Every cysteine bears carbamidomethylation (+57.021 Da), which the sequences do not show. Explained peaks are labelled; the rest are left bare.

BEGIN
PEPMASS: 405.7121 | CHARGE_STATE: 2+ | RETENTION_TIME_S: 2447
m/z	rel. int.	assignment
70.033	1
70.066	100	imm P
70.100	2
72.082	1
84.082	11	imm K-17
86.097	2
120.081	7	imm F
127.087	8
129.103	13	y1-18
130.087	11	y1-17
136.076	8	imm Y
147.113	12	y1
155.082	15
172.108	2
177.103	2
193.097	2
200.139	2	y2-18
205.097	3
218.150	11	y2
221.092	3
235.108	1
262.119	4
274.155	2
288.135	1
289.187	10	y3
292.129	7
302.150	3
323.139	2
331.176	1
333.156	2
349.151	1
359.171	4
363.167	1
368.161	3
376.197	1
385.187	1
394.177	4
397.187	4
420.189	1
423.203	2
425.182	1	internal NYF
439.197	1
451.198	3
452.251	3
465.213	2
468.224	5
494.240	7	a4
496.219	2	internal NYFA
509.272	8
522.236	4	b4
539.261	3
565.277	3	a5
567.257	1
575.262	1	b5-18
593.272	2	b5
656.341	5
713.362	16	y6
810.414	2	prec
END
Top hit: PNYFAAK
How sure: 0.60

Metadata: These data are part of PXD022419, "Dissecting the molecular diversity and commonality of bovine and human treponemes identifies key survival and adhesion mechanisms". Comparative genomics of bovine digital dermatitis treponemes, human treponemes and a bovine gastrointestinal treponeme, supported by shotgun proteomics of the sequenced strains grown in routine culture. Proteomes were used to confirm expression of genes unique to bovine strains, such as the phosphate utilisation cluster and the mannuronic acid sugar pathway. Recorded for this sample: organism: Treponema phagedenis; material: cell pellet. Digest: trypsin. Data acquired on Q Exactive.